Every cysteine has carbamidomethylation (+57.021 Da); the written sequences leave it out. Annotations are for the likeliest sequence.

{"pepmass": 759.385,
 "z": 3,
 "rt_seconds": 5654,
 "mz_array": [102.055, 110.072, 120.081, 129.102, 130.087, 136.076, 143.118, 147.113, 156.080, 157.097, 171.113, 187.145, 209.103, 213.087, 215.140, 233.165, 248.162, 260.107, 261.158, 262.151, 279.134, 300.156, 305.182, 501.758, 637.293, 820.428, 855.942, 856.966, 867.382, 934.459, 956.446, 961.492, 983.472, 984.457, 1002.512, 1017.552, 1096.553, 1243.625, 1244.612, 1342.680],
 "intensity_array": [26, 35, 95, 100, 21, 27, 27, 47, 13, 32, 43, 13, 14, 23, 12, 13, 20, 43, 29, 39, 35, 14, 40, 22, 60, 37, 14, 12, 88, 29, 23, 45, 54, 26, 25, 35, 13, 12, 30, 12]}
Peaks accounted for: 147.113 = y1 +K, 248.162 = y2 +T, 305.182 = y3 +G, 983.472 = y9, 1096.553 = y10 +I, 1243.625 = y11 +F, 1342.680 = y12 +V, 820.428 = y15^2+ +PSI, 855.942 = y16^2+ +A, 171.113 = b2 +VA, 300.156 = b3 +E, 637.293 = b6 +EHA, 934.459 = b9 +PSI, 129.102 = y1-H2O, 130.087 = y1-NH3, 143.118 = a2, 209.103 = internal HA, 233.165 = internal FI-CO, 261.158 = internal FI, 102.055 = immonium E, 110.072 = immonium H, 120.081 = immonium F
Best candidate: VAEEHAPSIVFIDEIDAIGTK + a sodium ion in place of a proton (+21.982 Da) (site open)
Est. probability: 0.90
Also possible: none
Species: Homo sapiens

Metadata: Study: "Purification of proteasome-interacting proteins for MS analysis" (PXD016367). The sample under study is from Homo sapiens. Experimental condition: strain: HCT116; material: cells; genotype: PSMD6-EGFP-3xFLAG knock-in (homozygous); treatment: formaldehyde cross-linking 0.2%; extract: anti-FLAG pull-down, FLAG peptide elution. The enzyme used for digestion was trypsin. The instrument was Q Exactive, and the fragmentation method was HCD.